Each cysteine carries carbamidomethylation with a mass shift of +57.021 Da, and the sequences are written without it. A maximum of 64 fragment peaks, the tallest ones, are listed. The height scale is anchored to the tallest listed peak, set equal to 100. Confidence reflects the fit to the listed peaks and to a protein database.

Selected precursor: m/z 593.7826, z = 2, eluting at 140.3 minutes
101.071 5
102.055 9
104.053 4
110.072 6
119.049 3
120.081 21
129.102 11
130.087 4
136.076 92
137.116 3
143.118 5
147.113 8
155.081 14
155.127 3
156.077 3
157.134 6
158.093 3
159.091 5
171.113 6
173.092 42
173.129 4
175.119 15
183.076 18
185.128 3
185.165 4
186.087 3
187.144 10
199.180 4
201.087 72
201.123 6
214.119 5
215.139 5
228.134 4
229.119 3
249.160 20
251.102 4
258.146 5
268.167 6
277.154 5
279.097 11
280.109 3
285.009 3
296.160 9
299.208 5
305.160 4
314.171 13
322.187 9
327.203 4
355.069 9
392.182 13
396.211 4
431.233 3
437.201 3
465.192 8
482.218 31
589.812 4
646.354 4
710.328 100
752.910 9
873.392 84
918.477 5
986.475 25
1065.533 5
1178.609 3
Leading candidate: EALYDICFR, probability 0.99
Modified residues: only the fixed ones | Matched intensity: 77% | Bond coverage: 6 of 8 | Measured neutral mass: 1185.551 Da | Order taken from the database: E1-A2, D5-I6
Interpreted peaks:
| m/z | ion |
|---|---|
| 102.055 | a1 |
| 120.081 | immonium F |
| 136.076 | immonium Y |
| 157.134 | internal AL-CO |
| 158.093 | y1-NH3 |
| 173.092 | a2 |
| 175.119 | y1 |
| 183.076 | b2-H2O |
| 185.128 | internal AL |
| 201.087 | b2 |
| 201.123 | internal DI-CO |
| 229.119 | internal DI |
| 249.160 | internal LY-CO |
| 251.102 | internal YD-CO |
| 277.154 | internal LY |
| 279.097 | internal YD |
| 296.160 | b3-H2O |
| 305.160 | y2-NH3 |
| 314.171 | b3 |
| 322.187 | y2 |
| 392.182 | internal LYD |
| 437.201 | y6^2 |
| 465.192 | y3-NH3 |
| 482.218 | y3 |
| 710.328 | y5 |
| 873.392 | y6 |
| 986.475 | y7 |

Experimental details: Material from Homo sapiens was analysed. Recorded for this sample: material: formalin-fixed paraffin-embedded tumor tissue; clinical group: diffuse large B-cell lymphoma; mixed: patient tumor and super-SILAC cell line standard; extract: tryptic peptides, strong anion exchange fractionation. How were the ions fragmented? By HCD.